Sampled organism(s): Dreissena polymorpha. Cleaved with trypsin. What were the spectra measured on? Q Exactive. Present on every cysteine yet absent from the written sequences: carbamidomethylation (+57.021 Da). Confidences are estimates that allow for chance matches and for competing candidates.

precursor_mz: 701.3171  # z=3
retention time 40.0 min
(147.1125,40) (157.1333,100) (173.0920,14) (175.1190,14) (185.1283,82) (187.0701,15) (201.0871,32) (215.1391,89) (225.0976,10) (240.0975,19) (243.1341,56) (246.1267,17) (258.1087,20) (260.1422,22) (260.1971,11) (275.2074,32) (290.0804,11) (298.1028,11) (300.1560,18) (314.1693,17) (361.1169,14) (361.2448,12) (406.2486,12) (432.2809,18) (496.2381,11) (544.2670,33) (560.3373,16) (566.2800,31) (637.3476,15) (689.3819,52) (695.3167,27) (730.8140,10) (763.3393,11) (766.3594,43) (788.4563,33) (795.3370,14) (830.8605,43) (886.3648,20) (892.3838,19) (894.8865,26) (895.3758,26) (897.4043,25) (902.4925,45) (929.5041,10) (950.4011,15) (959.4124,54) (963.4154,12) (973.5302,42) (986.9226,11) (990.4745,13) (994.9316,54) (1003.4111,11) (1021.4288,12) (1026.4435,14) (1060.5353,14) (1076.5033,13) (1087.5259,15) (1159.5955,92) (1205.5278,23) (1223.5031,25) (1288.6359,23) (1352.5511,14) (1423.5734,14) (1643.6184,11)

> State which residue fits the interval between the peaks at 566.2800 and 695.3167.
Subtraction gives 129.0367, which matches the residue mass of glutamate (E) (129.0426).

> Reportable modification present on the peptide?
No, none to report.

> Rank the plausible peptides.
LAEQAERYDEMAECMKK
Reliability: high

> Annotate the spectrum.
147.11 y1, 157.13 a2, 173.09 internal AE-CO, 185.13 b2, 201.09 internal AE, 240.10 internal EQ-H2O, 258.11 internal EQ, 260.14 internal MK, 275.21 y2, 290.08 internal EC, 314.17 b3, 361.12 internal AEC, 406.25 y3, 496.24 b5-NH3, 566.28 y4, 695.32 y5, 730.81 y11²⁺, 766.36 y6, 795.34 y12²⁺, 830.86 y13²⁺, 886.36 y14-NH3²⁺, 894.89 y14²⁺, 897.40 y7, 950.40 y15-H2O²⁺, 959.41 y15²⁺, 994.93 y16²⁺, 1026.44 y8, 1076.50 b9, 1205.53 b10
Apparently also in the isolation window: IEGEANVEQATLK [z=2] - 243.13 b2, 260.20 y2, 300.16 b3, 361.24 y3, 432.28 y4, 560.34 y5, 689.38 y6, 788.46 y7, 902.49 y8, 973.53 y9, 1159.60 y11, 1288.64 y12